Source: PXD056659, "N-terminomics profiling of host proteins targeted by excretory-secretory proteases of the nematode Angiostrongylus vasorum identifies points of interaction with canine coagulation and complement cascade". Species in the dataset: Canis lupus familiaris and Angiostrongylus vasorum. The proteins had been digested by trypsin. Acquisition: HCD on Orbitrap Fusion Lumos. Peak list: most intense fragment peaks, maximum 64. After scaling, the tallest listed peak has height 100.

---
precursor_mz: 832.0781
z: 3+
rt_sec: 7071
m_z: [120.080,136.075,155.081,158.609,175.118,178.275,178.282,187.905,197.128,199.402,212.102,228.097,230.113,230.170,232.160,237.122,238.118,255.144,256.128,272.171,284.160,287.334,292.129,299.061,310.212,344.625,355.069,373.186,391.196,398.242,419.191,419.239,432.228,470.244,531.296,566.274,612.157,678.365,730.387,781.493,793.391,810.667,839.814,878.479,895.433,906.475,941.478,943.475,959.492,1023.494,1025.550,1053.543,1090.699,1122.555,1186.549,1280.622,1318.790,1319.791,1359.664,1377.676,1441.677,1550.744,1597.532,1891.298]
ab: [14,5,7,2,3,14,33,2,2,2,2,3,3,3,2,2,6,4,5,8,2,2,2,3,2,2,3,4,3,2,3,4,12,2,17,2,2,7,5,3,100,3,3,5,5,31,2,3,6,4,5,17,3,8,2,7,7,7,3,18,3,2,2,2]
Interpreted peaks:
175.118 → y1
272.171 → y2
419.239 → y3
566.274 → y4
895.433 → y7
1023.494 → y8
1186.549 → y9
1441.677 → y12
432.228 → b2
531.296 → b3
678.365 → b4
793.391 → b5
906.475 → b6
1053.543 → b7
255.144 → y2-NH3
730.387 → y6-CH4SO
959.492 → y8-CH4SO
1122.555 → y9-CH4SO
1280.622 → y11-CH4SO
1377.676 → y12-CH4SO
878.479 → a6
1025.550 → a7
155.081 → internal PG
212.102 → internal QT-H2O
230.113 → internal QT
238.118 → internal PGT-H2O
256.128 → internal PGT
292.129 → internal YQ
419.191 → internal PGTY
120.080 → immonium F
136.075 → immonium Y
230.170 → cleaved tag
Likeliest peptide: (tmt)-SDVFDIFPGTYQTVEM(ox)FPR (confidence 0.99)
Formula: C112[13C]4H169N24[15N]O34S
Calculated mass: 2493.2089 Da
Explained intensity: 71%
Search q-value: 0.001
Order taken from the database: S1-D2, P8-T10, T13-E15